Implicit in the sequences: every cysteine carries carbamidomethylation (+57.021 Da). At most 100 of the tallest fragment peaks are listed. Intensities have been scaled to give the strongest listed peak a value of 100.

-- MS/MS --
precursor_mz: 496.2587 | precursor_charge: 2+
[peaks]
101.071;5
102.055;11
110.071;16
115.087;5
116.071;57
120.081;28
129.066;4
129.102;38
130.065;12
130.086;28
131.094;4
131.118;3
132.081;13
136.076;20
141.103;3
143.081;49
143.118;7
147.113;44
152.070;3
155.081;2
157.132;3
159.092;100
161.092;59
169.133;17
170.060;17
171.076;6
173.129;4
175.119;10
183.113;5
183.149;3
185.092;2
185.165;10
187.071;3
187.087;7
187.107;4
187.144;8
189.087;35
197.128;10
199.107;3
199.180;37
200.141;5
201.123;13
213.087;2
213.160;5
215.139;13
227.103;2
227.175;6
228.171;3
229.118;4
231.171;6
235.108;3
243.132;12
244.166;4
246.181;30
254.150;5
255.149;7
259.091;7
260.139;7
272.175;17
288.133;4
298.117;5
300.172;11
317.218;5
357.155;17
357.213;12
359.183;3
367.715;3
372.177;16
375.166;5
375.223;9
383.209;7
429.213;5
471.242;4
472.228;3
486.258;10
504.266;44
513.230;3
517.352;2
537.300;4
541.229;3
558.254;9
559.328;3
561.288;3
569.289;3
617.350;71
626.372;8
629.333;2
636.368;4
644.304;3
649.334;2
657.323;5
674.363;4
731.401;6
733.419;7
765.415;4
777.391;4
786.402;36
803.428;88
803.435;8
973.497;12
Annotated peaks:
- y1, 147.113
- y2, 246.181
- y3, 375.223
- y4, 504.266
- y5, 617.350
- y6, 803.428
- b2, 189.087
- b3, 375.166
- y1-H2O, 129.102
- y1-NH3, 130.086
- y2-H2O, 228.171
- y3-H2O, 357.213
- y4-H2O, 486.258
- y5-H2O(2+), 300.172
- y6-NH3, 786.402
- b2-H2O, 171.076
- b3-H2O, 357.155
- a2, 161.092
- int(EV-CO), 201.123
- int(LE-CO), 215.139
- int(EV), 229.118
- int(LE), 243.132
- int(EE), 259.091
- int(TW-CO), 260.139
- int(TW), 288.133
- int(LEE), 372.177
- int(WLE), 429.213
- int(LEEV), 471.242
- int(WLEE), 558.254
- Imm-E, 102.055
- Imm-W, 159.092
Assignment: STWLEEVK
Estimated confidence: 0.99
Monoisotopic mass: 990.5022 Da
Precursor mass error: +0.6 ppm
Share of listed intensity explained: 58%
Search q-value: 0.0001
Taxon: Danio rerio
Precursor neutral mass: 990.503 Da
Residues whose order the peaks leave open: S1-T2

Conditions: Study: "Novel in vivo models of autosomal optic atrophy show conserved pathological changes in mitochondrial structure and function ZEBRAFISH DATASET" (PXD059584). The specimen is from Danio rerio. The sample: material: larval heads. enzyme=trypsin. Spectra were acquired on Q Exactive. Charge deconvolution was applied to those fragments whose charge was readable.